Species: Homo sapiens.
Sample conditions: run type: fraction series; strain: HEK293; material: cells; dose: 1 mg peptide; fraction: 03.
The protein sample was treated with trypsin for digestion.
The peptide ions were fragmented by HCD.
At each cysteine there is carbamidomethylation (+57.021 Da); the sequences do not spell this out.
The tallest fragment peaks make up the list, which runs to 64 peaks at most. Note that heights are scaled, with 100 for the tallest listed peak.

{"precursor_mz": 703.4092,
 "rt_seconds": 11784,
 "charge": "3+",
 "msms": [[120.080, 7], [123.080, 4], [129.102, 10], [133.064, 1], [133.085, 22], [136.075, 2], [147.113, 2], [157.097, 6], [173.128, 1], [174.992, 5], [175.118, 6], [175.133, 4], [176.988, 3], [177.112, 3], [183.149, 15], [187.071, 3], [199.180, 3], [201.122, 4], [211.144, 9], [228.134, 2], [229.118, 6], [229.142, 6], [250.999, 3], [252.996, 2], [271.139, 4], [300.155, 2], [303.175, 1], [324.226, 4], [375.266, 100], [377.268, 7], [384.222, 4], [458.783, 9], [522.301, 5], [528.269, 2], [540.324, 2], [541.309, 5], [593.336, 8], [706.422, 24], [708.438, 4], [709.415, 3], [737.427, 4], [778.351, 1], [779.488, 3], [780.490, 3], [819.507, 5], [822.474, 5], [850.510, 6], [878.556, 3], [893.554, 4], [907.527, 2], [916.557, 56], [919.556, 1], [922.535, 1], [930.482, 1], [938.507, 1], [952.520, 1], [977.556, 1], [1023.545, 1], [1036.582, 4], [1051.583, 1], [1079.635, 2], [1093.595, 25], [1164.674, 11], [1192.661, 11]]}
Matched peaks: 175.118: y1+ | 522.301: y4+ | 593.336: y5+ | 706.422: y6+ | 819.507: y7+ | 916.557: y8+ | 458.783: y8++ | 157.097: b1+ | 541.309: b4+ | 737.427: b6+ | 850.510: b7+ | 907.527: b8+ | 1036.582: b9+ | 1093.595: b10+ | 1192.661: b11+ | 129.102: a1+ | 1164.674: a11+ | 183.149: int PI-CO | 187.071: int GE | 201.122: int DL-CO | 211.144: int PI | 229.118: int DL | 300.155: int LGE | 324.226: int PIL | 120.080: immonium F
Candidate: (+43.01)-IDLRPVLGEGVPILASFLR [99%]
Precursor mass error: -4.5 ppm
Bonds covered: 13 of 18
Organism: Homo sapiens
Observed mass: 2107.206 Da
Residues whose order the peaks leave open: D2-R4, P5-V6, S16-L18